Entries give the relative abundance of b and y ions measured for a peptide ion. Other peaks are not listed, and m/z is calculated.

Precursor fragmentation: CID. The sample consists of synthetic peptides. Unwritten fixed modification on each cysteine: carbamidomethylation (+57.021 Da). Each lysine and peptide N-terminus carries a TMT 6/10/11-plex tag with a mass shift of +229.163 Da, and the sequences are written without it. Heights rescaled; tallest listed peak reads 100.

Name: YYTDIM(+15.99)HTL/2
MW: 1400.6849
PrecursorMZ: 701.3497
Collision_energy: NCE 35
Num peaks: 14
233.1496 1 y2
370.2085 8 y3
393.2336 2 b1
517.2439 6 y4
556.2969 2 b2
585.2786 37 b7++
630.3279 12 y5
635.8024 100 b8++
657.3445 3 b3
772.3715 43 b4
885.4556 17 b5
1009.4659 1 y8
1032.4910 40 b6
1169.5498 2 b7

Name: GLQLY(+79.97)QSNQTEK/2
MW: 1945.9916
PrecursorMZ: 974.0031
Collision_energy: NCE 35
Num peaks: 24
287.1917 14 b1
376.2757 79 y1
400.2757 46 b2
505.3183 35 y2
528.3343 100 b3
606.3660 49 y3
641.4184 60 b4
734.4246 35 y4
774.3688 2 y10++
830.9109 8 y11++
848.4675 44 y5
884.4481 63 b5
935.4995 84 y6
1012.5066 53 b6
1063.5581 49 y7
1099.5387 9 b7
1213.5815 34 b8
1306.5878 56 y8
1341.6401 46 b9
1419.6719 58 y9
1442.6879 5 b10
1547.7305 1 y10
1571.7305 50 b11
1660.8145 8 y11

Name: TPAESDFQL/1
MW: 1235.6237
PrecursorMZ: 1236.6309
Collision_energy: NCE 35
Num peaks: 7
499.3078 5 b3
628.3503 21 b4
715.3824 8 b5
830.4093 100 b6
906.4203 47 y8
977.4777 34 b7
1105.5364 68 b8

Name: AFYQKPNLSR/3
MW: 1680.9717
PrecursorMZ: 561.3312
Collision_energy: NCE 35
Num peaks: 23
175.1190 11 y1
188.1212 2 y3++
245.1426 3 y4++
262.1510 3 y2
301.2073 15 b1
375.2350 3 y3
448.2757 13 b2
472.2979 10 y6++
489.2780 2 y4
536.3273 15 y7++
548.8314 79 b5++
586.3307 35 y5
597.3578 2 b6++
611.3391 10 b3
617.8589 12 y8++
654.3793 55 b7++
691.3931 51 y9++
710.9213 45 b8++
739.3976 11 b4
754.4373 100 b9++
943.5886 3 y6
1071.6472 1 y7
1096.6555 2 b5

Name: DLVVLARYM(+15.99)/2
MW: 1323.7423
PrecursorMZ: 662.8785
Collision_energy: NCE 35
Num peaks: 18
329.1166 12 y2
345.1971 46 b1
434.2415 6 y7++
458.2812 36 b2
485.2177 14 y3
490.7835 4 y8++
498.8238 100 b7++
556.2548 16 y4
557.3496 72 b3
580.3555 42 b8++
656.4180 22 b4
669.3389 11 y5
768.4073 38 y6
769.5021 48 b5
840.5392 27 b6
867.4757 26 y7
980.5598 41 y8
996.6403 3 b7

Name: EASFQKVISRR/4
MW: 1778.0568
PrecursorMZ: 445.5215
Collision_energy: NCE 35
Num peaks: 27
175.1190 22 y1
209.6297 2 y3++
266.1717 5 y4++
315.7059 12 y5++
329.8923 8 y6+++
331.2201 3 y2
359.2128 6 b1
372.5785 9 y7+++
418.2521 38 y3
421.6013 8 y8+++
430.2499 100 b2
474.2910 22 y10+++
494.3349 25 y6++
517.2819 55 b3
531.3362 28 y4
535.6556 40 b10+++
558.3641 14 y7++
575.3370 97 b6++
624.8713 40 b7++
630.4045 9 y5
631.8984 6 y8++
664.3503 17 b4
675.4144 2 y9++
681.4133 6 b8++
710.9329 3 y10++
724.9293 5 b9++
792.4089 2 b5

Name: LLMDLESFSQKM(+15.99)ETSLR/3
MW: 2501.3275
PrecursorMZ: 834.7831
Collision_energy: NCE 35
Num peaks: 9
476.2827 25 y4
702.4058 100 b4
815.4898 75 b5
875.9943 25 b11++
900.9718 50 y13++
944.5324 50 b6
1014.0333 25 b13++
1024.0055 25 y15++
1080.5475 25 y16++

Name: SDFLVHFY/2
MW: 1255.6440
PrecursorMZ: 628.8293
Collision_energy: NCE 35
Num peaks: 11
329.1496 6 y2
432.2292 7 b2
464.7581 100 b6++
466.2085 17 y3
538.2924 56 b7++
565.2769 2 y4
579.2976 3 b3
692.3817 15 b4
791.4501 75 b5
825.4294 3 y6
928.5090 11 b6

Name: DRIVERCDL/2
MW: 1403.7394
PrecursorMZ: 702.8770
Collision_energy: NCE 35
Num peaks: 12
345.1971 8 b1
499.8009 7 b6++
501.2982 3 b2
530.7820 27 y8++
563.2606 10 y4
579.8162 8 b7++
614.3823 3 b3
637.3297 100 b8++
791.3716 1 y6
842.4933 9 b5
904.4557 3 y7
1060.5568 4 y8

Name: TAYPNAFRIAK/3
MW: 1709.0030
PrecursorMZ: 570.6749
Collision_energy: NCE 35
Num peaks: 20
188.6415 2 y1++
331.2179 8 b1
358.7527 2 y4++
376.2757 19 y1
402.2550 13 b2
432.2869 1 y5++
447.3128 31 y2
467.8054 2 y6++
524.8269 2 y7++
560.3969 28 y3
573.3533 3 y8++
575.8140 7 b8++
632.3560 4 b9++
654.8849 12 y9++
667.8746 4 b10++
690.4035 28 y10++
776.4140 100 b5
847.4511 14 b6
994.5195 3 b7
1145.6992 2 y8

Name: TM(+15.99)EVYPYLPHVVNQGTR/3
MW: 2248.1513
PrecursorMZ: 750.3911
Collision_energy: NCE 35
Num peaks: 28
331.2179 3 b1
455.7463 16 y8++
504.2727 47 y9++
560.8147 8 y10++
575.2896 12 y5
607.2959 7 b3
642.3464 5 y11++
674.3580 45 y6
690.8727 19 y12++
706.3643 24 b4
738.8734 5 b10++
772.4044 1 y13++
773.4265 46 y7
788.4076 15 b11++
821.9387 1 y14++
837.9418 8 b12++
869.4276 57 b5
894.9633 1 b13++
910.4854 15 y8
958.9926 3 b14++
987.5032 1 b15++
1007.5381 100 y9
1038.0271 1 b16++
1120.6222 5 y10
1129.5437 24 b7
1242.6278 41 b8
1283.6855 1 y11
1380.7383 4 y12

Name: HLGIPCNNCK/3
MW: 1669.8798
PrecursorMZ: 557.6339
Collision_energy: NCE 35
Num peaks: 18
325.7130 4 b4++
367.2291 1 b1
376.2757 6 y1
382.6998 1 y4++
454.2547 3 b6++
480.3132 1 b2
511.2415 100 y6++
536.3064 7 y2
537.3347 8 b3
568.2976 3 b8++
648.3129 4 b9++
650.4187 60 b4
652.8362 4 y9++
747.4715 1 b5
764.3922 3 y4
907.5021 1 b6
924.4229 1 y5
1021.5450 2 b7

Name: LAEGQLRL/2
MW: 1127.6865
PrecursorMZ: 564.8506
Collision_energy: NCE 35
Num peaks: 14
288.2030 4 y2
343.2543 23 b1
393.7271 1 y7++
401.2871 4 y3
414.2914 26 b2
499.3032 65 b7++
529.3456 5 y4
543.3340 100 b3
586.3671 68 y5
600.3555 13 b4
715.4097 20 y6
728.4140 69 b5
786.4468 48 y7
841.4981 33 b6